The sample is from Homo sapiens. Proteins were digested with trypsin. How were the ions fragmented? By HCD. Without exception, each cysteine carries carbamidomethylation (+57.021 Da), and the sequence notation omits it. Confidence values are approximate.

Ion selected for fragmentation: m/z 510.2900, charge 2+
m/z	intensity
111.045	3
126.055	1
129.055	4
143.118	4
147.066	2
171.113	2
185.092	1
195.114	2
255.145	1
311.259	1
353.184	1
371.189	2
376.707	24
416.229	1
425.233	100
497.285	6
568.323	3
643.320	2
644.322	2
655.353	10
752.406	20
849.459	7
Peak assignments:
- 143.118: a2
- 171.113: b2
- 185.092: int PS
- 195.114: int PP
- 255.145: y2-NH3
- 353.184: int PPSA
- 376.707: y7^2
- 416.229: y8-H2O^2
- 425.233: y8^2
- 497.285: y4
- 568.323: y5
- 655.353: y6
- 752.406: y7
- 849.459: y8
Best candidate: AVPPSAPQPR
ID confidence: 0.90
Calculated monoisotopic mass: 1018.5560 Da
Precursor error: +9.3 ppm
Bonds covered: 5 of 9
Protein match: Ethanolamine kinase 2 (ETNK2, Q9NVF9)
Order not shown by the fragments: A1-V2, P7-R10